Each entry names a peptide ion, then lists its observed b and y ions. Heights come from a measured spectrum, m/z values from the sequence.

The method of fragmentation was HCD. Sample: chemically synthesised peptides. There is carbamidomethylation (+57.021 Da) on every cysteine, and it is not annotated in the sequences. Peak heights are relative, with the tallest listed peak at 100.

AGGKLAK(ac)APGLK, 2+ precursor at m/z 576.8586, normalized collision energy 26
BEGIN PEAKS
(147.1128 : 37) y1,
(260.1969 : 40) y2,
(314.1823 : 34) b4,
(317.2183 : 3) y3,
(414.2711 : 62) y4,
(427.2664 : 37) b5,
(447.2638 : 17) b10^2,
(484.3186 : 13) y9^2,
(485.3082 : 32) y5,
(498.3035 : 24) b6,
(503.8058 : 3) b11^2,
(512.8293 : 34) y10^2,
(541.3400 : 28) y11^2,
(655.4138 : 34) y6,
(668.4090 : 24) b7,
(726.4509 : 82) y7,
(739.4461 : 48) b8,
(839.5349 : 100) y8,
(893.5203 : 5) b10,
(1006.6044 : 19) b11
END PEAKS

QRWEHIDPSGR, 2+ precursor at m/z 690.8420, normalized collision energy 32
BEGIN PEAKS
(175.1190 : 4) y1,
(285.1670 : 3) b2,
(416.2252 : 100) y4,
(483.2330 : 1) b7^2,
(531.2521 : 2) y5,
(600.2889 : 4) b4,
(737.3478 : 2) b5,
(781.3951 : 3) y7,
(850.4318 : 2) b6,
(965.4588 : 66) b7,
(1096.5171 : 4) y9
END PEAKS

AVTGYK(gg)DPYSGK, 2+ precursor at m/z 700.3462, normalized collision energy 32
BEGIN PEAKS
(147.1128 : 4) y1,
(171.1128 : 26) b2,
(204.1343 : 12) y2,
(272.1605 : 5) b3,
(291.1663 : 26) y3,
(329.1819 : 3) b4,
(454.2296 : 6) y4,
(454.7272 : 4) y7^2,
(492.2453 : 2) b5,
(536.2589 : 14) y8^2,
(551.2824 : 100) y5,
(564.7697 : 8) y9^2,
(615.2935 : 23) y10^2,
(664.8277 : 1) y11^2,
(666.3093 : 30) y6,
(734.3832 : 2) b6,
(849.4101 : 4) b7,
(908.4472 : 24) y7,
(1071.5105 : 10) y8,
(1109.5262 : 1) b9,
(1128.5320 : 23) y9,
(1229.5797 : 26) y10
END PEAKS

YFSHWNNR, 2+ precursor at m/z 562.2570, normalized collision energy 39
BEGIN PEAKS
(175.1190 : 18) y1,
(289.1619 : 8) y2,
(311.1390 : 7) b2,
(363.6751 : 37) y5^2,
(403.2048 : 33) y3,
(407.1912 : 12) y6^2,
(480.7254 : 4) y7^2,
(535.2300 : 2) b4,
(589.2841 : 100) y4,
(726.3430 : 24) y5,
(813.3751 : 51) y6,
(960.4435 : 9) y7
END PEAKS

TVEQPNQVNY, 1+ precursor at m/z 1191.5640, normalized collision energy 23
BEGIN PEAKS
(458.2245 : 4) b4,
(523.2511 : 2) y4,
(669.3203 : 7) b6,
(734.3468 : 100) y6,
(797.3788 : 23) b7,
(862.4053 : 18) y7,
(896.4472 : 66) b8,
(991.4479 : 12) y8,
(1010.4902 : 19) b9
END PEAKS

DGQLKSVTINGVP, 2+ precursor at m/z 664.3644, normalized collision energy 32
BEGIN PEAKS
(116.0706 : 100) y1,
(173.0557 : 3) b2,
(215.1390 : 11) y2,
(301.1143 : 18) b3,
(386.2034 : 3) y4,
(414.1983 : 10) b4,
(415.2243 : 3) b8^2,
(471.7664 : 2) b9^2,
(528.7878 : 2) b10^2,
(542.2933 : 4) b5,
(557.2986 : 28) b11^2,
(606.8510 : 2) y12^2,
(629.3253 : 4) b6,
(728.3937 : 9) b7,
(829.4414 : 18) b8,
(942.5255 : 6) b9,
(1113.5898 : 10) b11
END PEAKS

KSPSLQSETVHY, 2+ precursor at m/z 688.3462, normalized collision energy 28
BEGIN PEAKS
(182.0812 : 1) y1,
(216.1343 : 19) b2,
(319.1401 : 60) y2,
(400.2191 : 2) b4,
(418.2085 : 5) y3,
(479.7456 : 1) b9^2,
(488.7404 : 1) y8^2,
(519.2562 : 6) y4,
(580.7828 : 100) y10^2,
(597.8093 : 47) b11^2,
(624.2988 : 25) y11^2,
(641.3617 : 3) b6,
(648.2988 : 4) y5,
(728.3937 : 1) b7,
(735.3308 : 15) y6,
(857.4363 : 3) b8,
(863.3893 : 11) y7,
(958.4840 : 6) b9,
(976.4734 : 8) y8,
(1057.5524 : 29) b10,
(1063.5055 : 9) y9,
(1160.5582 : 33) y10,
(1247.5902 : 12) y11
END PEAKS

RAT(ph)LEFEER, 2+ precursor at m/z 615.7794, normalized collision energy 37
BEGIN PEAKS
(175.1190 : 74) y1,
(228.1455 : 23) b2,
(304.1616 : 100) y2,
(433.2041 : 3) y3,
(580.2725 : 29) y4,
(651.2862 : 5) b5,
(709.3151 : 18) y5,
(822.3992 : 39) y6,
(927.3972 : 6) b7
END PEAKS

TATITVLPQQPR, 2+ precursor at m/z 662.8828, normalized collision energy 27
BEGIN PEAKS
(173.0921 : 4) b2,
(272.1717 : 6) y2,
(274.1397 : 16) b3,
(387.2238 : 5) b4,
(488.2715 : 9) b5,
(587.3399 : 6) b6,
(625.3416 : 100) y5,
(700.4240 : 4) b7,
(738.4257 : 58) y6,
(837.4941 : 34) y7,
(938.5418 : 77) y8,
(1051.6259 : 13) y9
END PEAKS

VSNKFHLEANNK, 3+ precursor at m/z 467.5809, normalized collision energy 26
BEGIN PEAKS
(147.1128 : 3) y1,
(187.1077 : 9) b2,
(261.1557 : 2) y2,
(344.6848 : 3) y6^2,
(357.1901 : 6) b6^2,
(375.1987 : 2) y3,
(413.2143 : 4) y7^2,
(413.7321 : 4) b7^2,
(446.2358 : 8) y4,
(478.2534 : 5) b8^2,
(486.7485 : 6) y8^2,
(513.7720 : 2) b9^2,
(550.7960 : 8) y9^2,
(570.7935 : 3) b10^2,
(575.2784 : 13) y5,
(607.8174 : 32) y10^2,
(627.8149 : 3) b11^2,
(651.3335 : 100) y11^2,
(688.3624 : 10) y6,
(713.3729 : 6) b6,
(825.4213 : 7) y7,
(972.4897 : 6) y8
END PEAKS

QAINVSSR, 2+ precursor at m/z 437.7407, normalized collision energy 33
BEGIN PEAKS
(175.1190 : 24) y1,
(200.1030 : 16) b2,
(262.1510 : 9) y2,
(313.1870 : 5) b3,
(349.1830 : 56) y3,
(448.2514 : 38) y4,
(562.2944 : 100) y5,
(675.3784 : 71) y6,
(746.4155 : 19) y7
END PEAKS